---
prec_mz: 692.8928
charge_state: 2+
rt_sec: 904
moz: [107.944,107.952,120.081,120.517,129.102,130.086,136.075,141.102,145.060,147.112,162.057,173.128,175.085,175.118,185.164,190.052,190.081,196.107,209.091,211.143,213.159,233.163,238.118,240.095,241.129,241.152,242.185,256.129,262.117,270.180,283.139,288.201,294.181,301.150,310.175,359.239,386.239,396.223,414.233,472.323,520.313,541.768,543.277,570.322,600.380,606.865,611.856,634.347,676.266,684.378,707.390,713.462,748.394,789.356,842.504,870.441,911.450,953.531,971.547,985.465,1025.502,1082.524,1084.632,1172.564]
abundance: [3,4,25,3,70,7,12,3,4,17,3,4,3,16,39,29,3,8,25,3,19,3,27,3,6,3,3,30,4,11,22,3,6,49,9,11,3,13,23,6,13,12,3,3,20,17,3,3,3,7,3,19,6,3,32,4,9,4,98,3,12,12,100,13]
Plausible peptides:
1) D(+57.02)KIEEIQLALR (toss-up)
2) (+57.02)-DKIEEIQLALR (long shot)
Organism: Dictyostelium discoideum
Precursor neutral mass: 1383.771 Da
Fragment ions for the first candidate:
m/z 145.060: a1
m/z 175.118: y1
m/z 242.185: int(KI)
m/z 283.139: b2-H2O
m/z 288.201: y2
m/z 301.150: b2
m/z 359.239: y3
m/z 386.239: a3
m/z 396.223: b3-H2O
m/z 414.233: b3
m/z 472.323: y4
m/z 543.277: b4
m/z 600.380: y5
m/z 606.865: y10²⁺
m/z 684.378: precursor-NH3²⁺
m/z 713.462: y6
m/z 842.504: y7
m/z 953.531: y8-H2O
m/z 971.547: y8
m/z 1084.632: y9

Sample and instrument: The study covers Dictyostelium discoideum and Salmonella enterica subsp. enterica serovar Typhimurium str. 14028S. Experimental condition: fraction: gel slice 1. Proteolysis was carried out with trypsin. Instrument: Q Exactive; fragmentation: HCD.